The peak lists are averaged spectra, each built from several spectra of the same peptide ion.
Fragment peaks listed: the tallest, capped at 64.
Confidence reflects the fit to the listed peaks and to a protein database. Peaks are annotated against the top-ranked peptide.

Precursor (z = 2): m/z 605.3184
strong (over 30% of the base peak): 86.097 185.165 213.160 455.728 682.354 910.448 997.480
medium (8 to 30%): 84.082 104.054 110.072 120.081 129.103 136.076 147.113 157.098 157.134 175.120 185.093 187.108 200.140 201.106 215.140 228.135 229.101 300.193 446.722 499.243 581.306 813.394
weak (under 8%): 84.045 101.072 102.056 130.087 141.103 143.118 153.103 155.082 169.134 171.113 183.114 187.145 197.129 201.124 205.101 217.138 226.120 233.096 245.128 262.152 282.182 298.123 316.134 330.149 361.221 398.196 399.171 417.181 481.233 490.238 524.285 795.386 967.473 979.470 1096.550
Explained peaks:
86.097 → immonium L/I
185.165 → a2
997.480 → y9
910.448 → y8
213.160 → b2
682.354 → y6
455.728 → y8++
813.394 → y7
581.306 → y5
104.054 → immonium M
157.098 → internal-SP-CO
201.106 → internal-PM-CO
185.093 → internal-SP
175.120 → y1
446.722 → y8-H2O++
300.193 → b3
499.243 → y9++
229.101 → internal-PM
187.108 → internal-VS
136.076 → immonium Y
1096.550 → y10
490.238 → y9-H2O++
298.123 → internal-SPM-H2O
524.285 → y4
262.152 → y2
361.221 → y3
979.470 → y9-H2O
417.181 → internal-SPMT
330.149 → internal-PMT
245.128 → y2-NH3
316.134 → internal-SPM
795.386 → y7-H2O
398.196 → y7-H2O++
233.096 → internal-MT
282.182 → b3-H2O
205.101 → internal-MT-CO
Candidate: IVSPMTGYVSR (99%)
Formula: C53H88N14O16S
Calculated monoisotopic mass: 1208.6223 Da
Order taken from the database: none

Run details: Source species: Escherichia coli. MS/MS fragmentation: HCD.